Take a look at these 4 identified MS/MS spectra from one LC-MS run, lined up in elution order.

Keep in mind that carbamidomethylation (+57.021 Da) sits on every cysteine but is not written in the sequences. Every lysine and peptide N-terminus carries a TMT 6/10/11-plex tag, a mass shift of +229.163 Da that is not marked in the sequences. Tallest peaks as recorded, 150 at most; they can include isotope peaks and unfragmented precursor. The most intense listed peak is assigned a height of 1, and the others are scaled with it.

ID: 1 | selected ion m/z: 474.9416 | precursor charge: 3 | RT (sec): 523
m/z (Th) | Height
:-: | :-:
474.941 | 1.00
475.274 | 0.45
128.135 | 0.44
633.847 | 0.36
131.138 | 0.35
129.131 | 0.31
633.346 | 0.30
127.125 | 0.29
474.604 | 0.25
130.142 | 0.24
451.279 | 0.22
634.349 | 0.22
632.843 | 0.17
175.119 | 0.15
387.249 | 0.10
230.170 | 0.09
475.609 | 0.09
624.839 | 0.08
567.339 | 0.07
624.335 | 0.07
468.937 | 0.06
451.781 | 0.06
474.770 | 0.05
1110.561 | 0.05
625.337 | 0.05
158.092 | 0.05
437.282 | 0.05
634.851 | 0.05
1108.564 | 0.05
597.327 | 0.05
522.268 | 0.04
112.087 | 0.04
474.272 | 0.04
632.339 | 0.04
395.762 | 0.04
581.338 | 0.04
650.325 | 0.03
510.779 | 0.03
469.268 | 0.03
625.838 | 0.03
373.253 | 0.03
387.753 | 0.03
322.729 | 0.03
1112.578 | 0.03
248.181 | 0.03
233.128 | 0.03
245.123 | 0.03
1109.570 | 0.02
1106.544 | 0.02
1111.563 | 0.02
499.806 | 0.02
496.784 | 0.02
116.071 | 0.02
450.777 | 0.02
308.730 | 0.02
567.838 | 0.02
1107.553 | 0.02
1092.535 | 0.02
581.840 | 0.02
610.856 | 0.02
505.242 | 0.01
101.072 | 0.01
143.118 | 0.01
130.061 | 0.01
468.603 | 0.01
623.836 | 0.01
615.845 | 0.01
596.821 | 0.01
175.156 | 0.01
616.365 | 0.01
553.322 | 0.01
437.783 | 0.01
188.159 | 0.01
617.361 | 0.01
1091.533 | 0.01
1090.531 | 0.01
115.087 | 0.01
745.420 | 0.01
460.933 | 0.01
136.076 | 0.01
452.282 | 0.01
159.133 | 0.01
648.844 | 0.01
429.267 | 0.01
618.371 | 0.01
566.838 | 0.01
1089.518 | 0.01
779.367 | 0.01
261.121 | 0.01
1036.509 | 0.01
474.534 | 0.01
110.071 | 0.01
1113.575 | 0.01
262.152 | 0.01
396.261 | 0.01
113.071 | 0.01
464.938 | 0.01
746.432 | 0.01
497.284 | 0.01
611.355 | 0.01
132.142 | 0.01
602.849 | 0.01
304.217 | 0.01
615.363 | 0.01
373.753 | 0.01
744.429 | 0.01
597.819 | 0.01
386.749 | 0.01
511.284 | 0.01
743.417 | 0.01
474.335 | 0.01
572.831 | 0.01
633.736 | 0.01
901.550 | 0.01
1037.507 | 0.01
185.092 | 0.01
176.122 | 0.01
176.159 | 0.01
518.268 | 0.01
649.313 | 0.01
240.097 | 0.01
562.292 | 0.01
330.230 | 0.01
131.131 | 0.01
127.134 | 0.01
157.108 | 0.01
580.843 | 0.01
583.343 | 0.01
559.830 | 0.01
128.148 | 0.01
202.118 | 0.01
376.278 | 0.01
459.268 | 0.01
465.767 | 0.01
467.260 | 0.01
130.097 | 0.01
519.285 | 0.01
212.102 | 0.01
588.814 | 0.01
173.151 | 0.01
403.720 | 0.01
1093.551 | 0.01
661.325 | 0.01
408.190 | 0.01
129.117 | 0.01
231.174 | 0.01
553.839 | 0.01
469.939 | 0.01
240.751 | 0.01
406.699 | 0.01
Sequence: GKEQPYSR
How sure: 99%
Precursor mass error: -0.2 ppm; Explained intensity: 59%; Protein's organism: Gallus gallus
Labelled peaks:
175.119	y1
262.152	y2
522.268	y4
650.325	y5
779.367	y6
322.729	b2(2+)
387.249	b3(2+)
901.550	b4
451.279	b4(2+)
499.806	b5(2+)
581.338	b6(2+)
157.108	y1-H2O
158.092	y1-NH3
245.123	y2-NH3
408.190	y3-NH3
505.242	y4-NH3
615.845	b7-H2O(2+)
468.937	prec-H2O(3+)
474.941	prec(3+)
615.363	int(KEQ)
101.072	Imm-Q
112.087	Imm-R-NH3
136.076	Imm-Y
230.170	tag ion
127.125	reporter
127.134	reporter
128.135	reporter
129.131	reporter
130.142	reporter
131.131	reporter
131.138	reporter
132.142	reporter isotope
176.122	y1 isotope
231.174	tag ion isotope
387.753	b3(2+) isotope
451.781	b4(2+) isotope
452.282	b4(2+) 2nd isotope
469.268	prec-H2O(3+) isotope
475.274	prec(3+) isotope
475.609	prec(3+) 2nd isotope
581.840	b6(2+) isotope

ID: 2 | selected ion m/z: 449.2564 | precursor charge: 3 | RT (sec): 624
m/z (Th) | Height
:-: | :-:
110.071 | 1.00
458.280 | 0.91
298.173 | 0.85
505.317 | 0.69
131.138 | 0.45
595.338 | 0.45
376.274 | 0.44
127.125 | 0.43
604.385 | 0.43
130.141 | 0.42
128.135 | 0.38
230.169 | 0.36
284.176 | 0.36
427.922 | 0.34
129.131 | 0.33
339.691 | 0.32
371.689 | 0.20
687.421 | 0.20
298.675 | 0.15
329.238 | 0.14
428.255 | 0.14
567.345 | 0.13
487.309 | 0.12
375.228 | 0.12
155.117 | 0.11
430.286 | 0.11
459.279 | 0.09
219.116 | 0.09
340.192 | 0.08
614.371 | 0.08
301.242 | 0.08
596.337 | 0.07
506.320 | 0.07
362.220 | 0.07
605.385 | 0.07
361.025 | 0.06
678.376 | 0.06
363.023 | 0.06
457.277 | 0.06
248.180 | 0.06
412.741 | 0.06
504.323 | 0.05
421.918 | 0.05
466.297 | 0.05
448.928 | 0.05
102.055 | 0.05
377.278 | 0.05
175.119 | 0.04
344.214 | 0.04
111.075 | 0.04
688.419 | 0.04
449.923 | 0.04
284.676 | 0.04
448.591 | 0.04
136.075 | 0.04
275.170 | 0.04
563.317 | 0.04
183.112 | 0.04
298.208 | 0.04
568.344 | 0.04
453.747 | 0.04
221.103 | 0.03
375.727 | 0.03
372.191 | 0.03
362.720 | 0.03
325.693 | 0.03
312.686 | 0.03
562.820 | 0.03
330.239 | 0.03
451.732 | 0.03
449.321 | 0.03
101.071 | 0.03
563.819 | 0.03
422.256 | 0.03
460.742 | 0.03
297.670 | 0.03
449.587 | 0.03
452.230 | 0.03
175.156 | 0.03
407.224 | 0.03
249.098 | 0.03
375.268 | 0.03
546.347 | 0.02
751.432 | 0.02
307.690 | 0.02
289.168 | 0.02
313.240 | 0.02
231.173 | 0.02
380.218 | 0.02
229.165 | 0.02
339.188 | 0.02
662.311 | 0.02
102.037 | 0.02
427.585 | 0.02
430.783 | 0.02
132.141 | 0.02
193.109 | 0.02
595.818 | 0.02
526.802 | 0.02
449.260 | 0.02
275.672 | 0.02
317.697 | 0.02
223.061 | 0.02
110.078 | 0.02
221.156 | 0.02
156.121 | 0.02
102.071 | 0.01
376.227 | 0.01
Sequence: VEHM[Oxidation]VEK
How sure: 99%
Precursor mass error: -0.3 ppm; Explained intensity: 75%; Protein's organism: Gallus gallus
Labelled peaks:
376.274	y1
505.317	y2
604.385	y3
329.238	b1
458.280	b2
595.338	b3
298.173	b3(2+)
371.689	b4(2+)
487.309	y2-H2O
687.421	y4-CH4SO
289.168	b3-H2O(2+)
678.376	b4-CH4SO
301.242	a1
430.286	a2
567.345	a3
427.922	prec-CH4SO(3+)
102.055	Imm-E
110.071	Imm-H
230.169	tag ion
127.125	reporter
128.135	reporter
129.131	reporter
130.141	reporter
131.138	reporter
111.075	Imm-H isotope
132.141	reporter isotope
231.173	tag ion isotope
298.675	b3(2+) isotope
330.239	b1 isotope
372.191	b4(2+) isotope
377.278	y1 isotope
428.255	prec-CH4SO(3+) isotope
459.279	b2 isotope
506.320	y2 isotope
568.344	a3 isotope
596.337	b3 isotope
605.385	y3 isotope
688.419	y4-CH4SO isotope

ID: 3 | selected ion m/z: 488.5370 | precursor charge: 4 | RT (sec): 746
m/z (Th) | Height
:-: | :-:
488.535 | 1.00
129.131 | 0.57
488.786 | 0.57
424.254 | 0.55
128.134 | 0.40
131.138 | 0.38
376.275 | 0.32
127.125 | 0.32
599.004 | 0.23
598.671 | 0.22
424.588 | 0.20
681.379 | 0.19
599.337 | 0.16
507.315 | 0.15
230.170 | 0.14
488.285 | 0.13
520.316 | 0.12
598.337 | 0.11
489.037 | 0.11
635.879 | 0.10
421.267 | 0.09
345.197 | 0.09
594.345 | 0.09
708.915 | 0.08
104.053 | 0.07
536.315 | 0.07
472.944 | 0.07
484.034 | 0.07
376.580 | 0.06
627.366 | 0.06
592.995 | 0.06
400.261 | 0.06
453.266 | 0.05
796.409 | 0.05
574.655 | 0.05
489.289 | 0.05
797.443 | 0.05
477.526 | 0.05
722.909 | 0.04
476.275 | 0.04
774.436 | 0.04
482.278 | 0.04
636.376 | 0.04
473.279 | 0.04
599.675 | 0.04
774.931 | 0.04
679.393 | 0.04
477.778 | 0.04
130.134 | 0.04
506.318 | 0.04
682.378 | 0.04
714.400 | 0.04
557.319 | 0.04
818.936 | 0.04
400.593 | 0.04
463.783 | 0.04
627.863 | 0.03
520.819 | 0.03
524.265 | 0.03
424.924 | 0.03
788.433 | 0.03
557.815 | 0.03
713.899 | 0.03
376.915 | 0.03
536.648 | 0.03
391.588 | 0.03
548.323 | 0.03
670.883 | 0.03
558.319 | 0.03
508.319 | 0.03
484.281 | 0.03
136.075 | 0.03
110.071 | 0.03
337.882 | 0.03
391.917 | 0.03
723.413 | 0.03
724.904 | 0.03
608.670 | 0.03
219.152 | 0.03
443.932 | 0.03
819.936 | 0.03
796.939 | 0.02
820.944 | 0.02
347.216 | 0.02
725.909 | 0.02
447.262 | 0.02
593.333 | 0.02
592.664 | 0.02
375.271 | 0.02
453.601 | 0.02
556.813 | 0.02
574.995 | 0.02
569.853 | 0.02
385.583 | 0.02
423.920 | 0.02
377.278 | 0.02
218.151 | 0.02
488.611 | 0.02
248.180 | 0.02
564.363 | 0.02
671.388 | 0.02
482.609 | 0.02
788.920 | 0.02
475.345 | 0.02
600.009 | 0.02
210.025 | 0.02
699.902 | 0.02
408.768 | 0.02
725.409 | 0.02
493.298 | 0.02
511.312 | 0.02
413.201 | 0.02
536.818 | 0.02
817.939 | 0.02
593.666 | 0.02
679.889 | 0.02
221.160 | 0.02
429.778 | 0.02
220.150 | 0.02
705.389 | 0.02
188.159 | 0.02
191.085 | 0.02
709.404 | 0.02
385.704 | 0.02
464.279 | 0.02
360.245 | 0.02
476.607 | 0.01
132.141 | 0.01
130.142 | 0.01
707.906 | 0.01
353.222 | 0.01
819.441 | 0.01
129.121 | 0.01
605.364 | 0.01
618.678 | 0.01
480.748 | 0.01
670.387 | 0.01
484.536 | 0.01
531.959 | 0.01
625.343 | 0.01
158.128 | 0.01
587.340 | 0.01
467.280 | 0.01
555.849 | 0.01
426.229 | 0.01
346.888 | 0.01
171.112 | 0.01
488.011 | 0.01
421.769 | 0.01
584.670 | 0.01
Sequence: DKRPTVDSSMK
How sure: 99%
Precursor mass error: +0.6 ppm; Explained intensity: 68%
Labelled peaks:
376.275	y1
507.315	y2
594.345	y3
681.379	y4
796.409	y5
625.343	y9(2+)
536.315	y10(3+)
345.197	b1
429.778	b3(2+)
635.879	b7(2+)
424.254	b7(3+)
679.393	b8(2+)
453.266	b8(3+)
722.909	b9(2+)
482.278	b9(3+)
788.433	b10(2+)
421.267	b3-NH3(2+)
520.316	b5-NH3(2+)
569.853	b6-NH3(2+)
627.366	b7-NH3(2+)
670.387	b8-H2O(2+)
670.883	b8-NH3(2+)
713.899	b9-H2O(2+)
714.400	b9-NH3(2+)
484.034	prec-H2O(4+)
484.281	prec-NH3(4+)
488.535	prec(4+)
413.201	int(PTVD)
104.053	Imm-M
230.170	tag ion
127.125	reporter
128.134	reporter
129.131	reporter
130.134	reporter
130.142	reporter
131.138	reporter
132.141	reporter isotope
377.278	y1 isotope
421.769	b3-NH3(2+) isotope
424.588	b7(3+) isotope
424.924	b7(3+) 2nd isotope
453.601	b8(3+) isotope
482.609	b9(3+) isotope
484.536	prec-NH3(4+) isotope
488.786	prec(4+) isotope
489.037	prec(4+) 2nd isotope
489.289	prec(4+) 3rd isotope
508.319	y2 isotope
520.819	b5-NH3(2+) isotope
536.648	y10(3+) isotope
627.863	b7-NH3(2+) isotope
636.376	b7(2+) isotope
671.388	b8-NH3(2+) isotope
679.889	b8(2+) isotope
682.378	y4 isotope
723.413	b9(2+) isotope

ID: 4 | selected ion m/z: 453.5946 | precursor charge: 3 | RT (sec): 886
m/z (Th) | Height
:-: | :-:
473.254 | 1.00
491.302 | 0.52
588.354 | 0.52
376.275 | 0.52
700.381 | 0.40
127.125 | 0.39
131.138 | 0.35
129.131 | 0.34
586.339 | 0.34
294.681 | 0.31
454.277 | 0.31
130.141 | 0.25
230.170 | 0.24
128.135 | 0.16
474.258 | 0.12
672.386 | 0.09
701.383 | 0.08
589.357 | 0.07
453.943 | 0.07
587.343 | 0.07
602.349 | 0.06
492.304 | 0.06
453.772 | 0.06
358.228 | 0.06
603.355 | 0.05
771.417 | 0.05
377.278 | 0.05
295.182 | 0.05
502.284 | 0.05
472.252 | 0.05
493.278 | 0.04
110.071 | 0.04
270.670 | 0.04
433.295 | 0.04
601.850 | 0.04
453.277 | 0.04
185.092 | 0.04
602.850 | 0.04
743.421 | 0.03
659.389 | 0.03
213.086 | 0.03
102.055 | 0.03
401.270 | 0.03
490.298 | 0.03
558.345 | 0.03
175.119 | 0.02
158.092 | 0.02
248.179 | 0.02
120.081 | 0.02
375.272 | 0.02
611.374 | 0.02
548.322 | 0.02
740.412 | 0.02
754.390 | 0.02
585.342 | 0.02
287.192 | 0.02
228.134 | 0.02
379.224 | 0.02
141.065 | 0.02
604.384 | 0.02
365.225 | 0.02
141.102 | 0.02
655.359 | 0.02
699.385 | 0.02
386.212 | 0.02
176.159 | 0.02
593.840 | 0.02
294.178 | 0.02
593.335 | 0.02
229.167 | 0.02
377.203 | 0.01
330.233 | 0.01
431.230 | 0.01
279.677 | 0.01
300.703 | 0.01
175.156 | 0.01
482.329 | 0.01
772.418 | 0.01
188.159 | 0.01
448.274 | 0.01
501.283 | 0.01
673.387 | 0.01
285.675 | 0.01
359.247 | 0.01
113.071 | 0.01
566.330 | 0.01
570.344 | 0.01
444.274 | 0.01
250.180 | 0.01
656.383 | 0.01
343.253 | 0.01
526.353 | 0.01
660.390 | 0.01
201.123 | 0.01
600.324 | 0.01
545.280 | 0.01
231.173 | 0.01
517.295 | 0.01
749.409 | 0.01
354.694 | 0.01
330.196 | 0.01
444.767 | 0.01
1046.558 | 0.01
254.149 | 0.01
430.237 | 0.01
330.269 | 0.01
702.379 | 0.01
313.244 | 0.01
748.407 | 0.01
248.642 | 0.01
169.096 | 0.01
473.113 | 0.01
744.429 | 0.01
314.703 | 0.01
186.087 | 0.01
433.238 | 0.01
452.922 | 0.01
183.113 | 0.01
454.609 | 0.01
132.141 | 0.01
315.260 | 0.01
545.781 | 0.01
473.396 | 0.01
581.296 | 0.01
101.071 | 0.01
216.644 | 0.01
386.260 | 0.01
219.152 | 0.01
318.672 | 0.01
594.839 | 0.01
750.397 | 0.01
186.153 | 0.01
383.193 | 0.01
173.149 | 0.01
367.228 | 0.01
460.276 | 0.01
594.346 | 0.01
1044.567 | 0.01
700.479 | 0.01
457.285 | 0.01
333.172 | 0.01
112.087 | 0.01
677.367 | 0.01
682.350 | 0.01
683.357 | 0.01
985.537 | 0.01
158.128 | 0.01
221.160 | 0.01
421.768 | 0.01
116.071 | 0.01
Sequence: GADINAPDK
How sure: 99%
Precursor mass error: +0.9 ppm; Explained intensity: 77%; Protein's organism: Gallus gallus
Labelled peaks:
376.275	y1
491.302	y2
588.354	y3
294.681	y3(2+)
659.389	y4
330.196	y4(2+)
287.192	b1
358.228	b2
473.254	b3
586.339	b4
700.381	b5
771.417	b6
359.247	y1-NH3
570.344	y3-H2O
285.675	y3-H2O(2+)
754.390	b6-NH3
330.233	a2
558.345	a4
672.386	a5
743.421	a6
141.102	int(AP-CO)
158.092	int(NA-CO)
169.096	int(AP)
185.092	int(PD-CO)
186.087	int(NA)
213.086	int(PD)
228.134	int(IN)
230.170	tag ion
127.125	reporter
128.135	reporter
129.131	reporter
130.141	reporter
131.138	reporter
132.141	reporter isotope
231.173	tag ion isotope
295.182	y3(2+) isotope
377.278	y1 isotope
474.258	b3 isotope
492.304	y2 isotope
587.343	b4 isotope
589.357	y3 isotope
660.390	y4 isotope
673.387	a5 isotope
701.383	b5 isotope
744.429	a6 isotope
772.418	b6 isotope

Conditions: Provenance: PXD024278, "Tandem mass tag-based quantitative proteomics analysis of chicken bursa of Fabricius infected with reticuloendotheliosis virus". Species: Gallus gallus. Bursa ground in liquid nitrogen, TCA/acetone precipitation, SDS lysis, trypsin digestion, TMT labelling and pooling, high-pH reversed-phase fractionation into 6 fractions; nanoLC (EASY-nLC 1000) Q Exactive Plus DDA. Conditions of this sample: strain: specific-pathogen-free chicken; material: bursa of Fabricius; fraction: 5. Cleavage enzyme: trypsin. Mass spectrometer: Q Exactive Plus. Fragmentation method: HCD.